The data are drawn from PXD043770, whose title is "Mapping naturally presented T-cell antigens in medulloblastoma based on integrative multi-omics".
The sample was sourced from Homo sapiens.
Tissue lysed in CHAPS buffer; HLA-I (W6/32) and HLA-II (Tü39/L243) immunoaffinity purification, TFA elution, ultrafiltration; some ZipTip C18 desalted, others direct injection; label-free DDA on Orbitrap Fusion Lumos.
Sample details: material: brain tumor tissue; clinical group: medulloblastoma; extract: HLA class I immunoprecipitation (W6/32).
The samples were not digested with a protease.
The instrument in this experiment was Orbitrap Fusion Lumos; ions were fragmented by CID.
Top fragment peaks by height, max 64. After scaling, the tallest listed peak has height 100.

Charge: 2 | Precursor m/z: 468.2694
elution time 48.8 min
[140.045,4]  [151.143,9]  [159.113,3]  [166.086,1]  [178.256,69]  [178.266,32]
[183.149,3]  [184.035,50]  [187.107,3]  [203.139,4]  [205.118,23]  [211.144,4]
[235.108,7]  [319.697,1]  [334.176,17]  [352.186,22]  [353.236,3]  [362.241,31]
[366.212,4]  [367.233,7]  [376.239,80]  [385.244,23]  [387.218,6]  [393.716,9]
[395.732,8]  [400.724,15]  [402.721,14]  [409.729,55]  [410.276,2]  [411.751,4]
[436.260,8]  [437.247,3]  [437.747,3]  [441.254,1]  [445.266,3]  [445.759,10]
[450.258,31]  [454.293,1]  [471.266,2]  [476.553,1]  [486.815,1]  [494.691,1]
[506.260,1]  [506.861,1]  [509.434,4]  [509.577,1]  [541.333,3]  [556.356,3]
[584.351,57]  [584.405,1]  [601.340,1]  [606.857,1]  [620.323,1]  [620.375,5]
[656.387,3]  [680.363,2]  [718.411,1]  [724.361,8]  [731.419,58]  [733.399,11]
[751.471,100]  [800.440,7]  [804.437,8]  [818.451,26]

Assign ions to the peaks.
y2	205.118
y3	352.186
y7	680.363
b5	471.266
b6	584.351
b7	731.419
b7^2+	366.212
b8	818.451
b8^2+	409.729
y2-18	187.107
y3-18	334.176
b8-18	800.440
b8-18^2+	400.724
a6	556.356

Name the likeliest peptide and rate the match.
* RVTGGIFSV	secure, 99%